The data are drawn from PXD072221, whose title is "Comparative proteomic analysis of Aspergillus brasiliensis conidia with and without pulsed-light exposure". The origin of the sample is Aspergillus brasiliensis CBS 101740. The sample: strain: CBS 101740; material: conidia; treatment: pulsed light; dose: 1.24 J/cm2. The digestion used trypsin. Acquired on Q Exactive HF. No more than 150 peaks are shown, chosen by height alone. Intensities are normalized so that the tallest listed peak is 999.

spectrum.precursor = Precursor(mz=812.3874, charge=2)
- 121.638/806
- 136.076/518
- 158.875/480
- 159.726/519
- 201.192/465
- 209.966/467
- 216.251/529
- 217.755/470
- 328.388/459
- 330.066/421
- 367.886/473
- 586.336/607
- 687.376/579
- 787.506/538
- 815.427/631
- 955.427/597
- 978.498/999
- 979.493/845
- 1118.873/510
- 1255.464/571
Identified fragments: {"586.34": "y(5)", "687.38": "y(6) +T", "815.43": "y(7) +Q", "978.50": "y(8) +Y", "136.08": "imm. Y", "979.49": "y(8) M+1"}
Rank 1: [+42.0106]-STSNDVYQTPLNSR
Assignment confidence: 0.90
Modified residues: acetylation on the N-terminus; Theoretical neutral mass: 1622.7536 Da; Precursor error: +4.1 ppm; Cleavages seen: 4 of 13; Protein match: Adenylosuccinate lyase (ASPBRDRAFT_406223, A0A1L9UXE2); Order taken from the database: S1-V6, P10-R14